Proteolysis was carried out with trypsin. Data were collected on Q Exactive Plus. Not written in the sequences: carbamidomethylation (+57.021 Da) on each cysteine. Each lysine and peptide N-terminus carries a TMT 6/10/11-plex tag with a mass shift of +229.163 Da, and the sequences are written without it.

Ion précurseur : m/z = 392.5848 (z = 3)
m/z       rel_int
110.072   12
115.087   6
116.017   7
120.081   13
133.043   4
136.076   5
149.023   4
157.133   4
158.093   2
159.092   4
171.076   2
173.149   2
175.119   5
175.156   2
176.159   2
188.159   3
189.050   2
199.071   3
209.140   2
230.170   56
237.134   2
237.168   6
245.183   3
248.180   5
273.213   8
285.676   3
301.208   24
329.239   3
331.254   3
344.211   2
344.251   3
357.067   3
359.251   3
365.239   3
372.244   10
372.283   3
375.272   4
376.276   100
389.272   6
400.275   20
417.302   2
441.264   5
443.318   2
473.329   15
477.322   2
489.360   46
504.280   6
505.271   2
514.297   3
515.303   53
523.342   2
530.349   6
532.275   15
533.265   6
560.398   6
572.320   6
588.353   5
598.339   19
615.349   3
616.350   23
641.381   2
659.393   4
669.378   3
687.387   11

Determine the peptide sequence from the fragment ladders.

The uncharged mass of the precursor at m/z 392.5848 (3+) is 1174.733 Da.

y ladder, starting at 19.018 for water plus a proton, read from the C-terminus:
y1 376.276: +357.258 = K(+229.16)
y2 489.360: +113.084 = L/I
y3 560.398: +71.038 = A
Mass difference, last y ion to MH+: 615.34 = an unread stretch

Starting from a proton (1.007), the b series reads from the N-terminus:
b1 301.208: +300.201 = A with the terminal +229.16
b2 400.275: +99.067 = V
b3 515.303: +115.028 = D
b4 616.350: +101.047 = T
b5 687.387: +71.037 = A
Last b -> MH+ - H2O (whole peptide): 470.34 = a mass that would fit K(+229.16) + L/I

Record: peptide AVDTALK, matched; mass 1174.733 Da, calculated. Note that the steps do not separate L from I.

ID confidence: 95%
Ion assignments:
ion	m/z
y1	376.276
y2	489.360
y2(2+)	245.183
y3	560.398
b1	301.208
b2	400.275
b3	515.303
b4	616.350
b5	687.387
y1-NH3	359.251
b4-H2O	598.339
b5-H2O	669.378
a1	273.213
a2	372.283
a4	588.353
a5	659.393
whole tag	230.170